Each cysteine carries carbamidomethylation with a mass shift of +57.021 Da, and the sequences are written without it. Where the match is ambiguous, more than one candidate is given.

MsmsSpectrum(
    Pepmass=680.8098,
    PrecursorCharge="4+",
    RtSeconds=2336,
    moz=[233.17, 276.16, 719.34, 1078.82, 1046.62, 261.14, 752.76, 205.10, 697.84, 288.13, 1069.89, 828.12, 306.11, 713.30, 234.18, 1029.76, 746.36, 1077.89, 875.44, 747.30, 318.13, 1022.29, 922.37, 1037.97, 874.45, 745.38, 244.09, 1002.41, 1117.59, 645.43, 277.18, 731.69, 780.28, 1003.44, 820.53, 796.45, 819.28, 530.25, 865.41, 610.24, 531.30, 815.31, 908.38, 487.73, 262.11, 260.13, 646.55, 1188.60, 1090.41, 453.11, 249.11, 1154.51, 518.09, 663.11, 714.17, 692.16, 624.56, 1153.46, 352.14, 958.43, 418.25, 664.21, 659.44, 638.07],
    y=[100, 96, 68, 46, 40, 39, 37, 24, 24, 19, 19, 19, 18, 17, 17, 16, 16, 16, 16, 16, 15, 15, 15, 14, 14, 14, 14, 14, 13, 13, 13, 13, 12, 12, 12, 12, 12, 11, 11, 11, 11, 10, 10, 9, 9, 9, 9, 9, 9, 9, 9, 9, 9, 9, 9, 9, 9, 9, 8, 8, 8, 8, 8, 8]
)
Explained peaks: 233.17 a2, 276.16 y2, 719.34 y19+++, 261.14 b2, 752.76 y20+++, 828.12 y14++, 1029.76 y18++, 746.36 b7-H2O, 1077.89 y19++, 318.13 b3, 1022.29 y9, 922.37 y16++, 780.28 y7, 908.38 y8, 1153.46 y10, 659.44 b12++
Ranking: {"IFGFTPTNGMHNIHMNQGNAM[Oxidation]DTR": "95%"}
Elemental formula: C114H174N36O36S3 | Matched intensity: 43% | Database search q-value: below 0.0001 | From protein: Uncharacterized protein YukJ (yukJ, C0SPB1) | Protein positions: 150-173 | Taxon: Bacillus subtilis | Neutral mass: 2719.210 Da | Residues the ladder does not order: I1-F2, T7-N8, G9-M10, H11-N12, I13-H14, G18-D22, T23-R24

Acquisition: The sample was prepared from Bacillus subtilis subsp. subtilis NCIB 3610 = ATCC 6051 = DSM 10. Time-resolved study of metabolic remodeling during pellicle biofilm development in Bacillus subtilis, combining metabolomics, transcriptomics and proteomics. Biofilm cells were sampled at time points from 8 to 32 hours of growth; these runs are proteomic analyses of late biofilm time points. The sample: strain: NCIB 3610; material: pellicle biofilm cells; time: 32 h. Proteolysis was carried out with trypsin. Fragmentation by HCD. Fragment masses are of low resolution, good to about 0.5 m/z.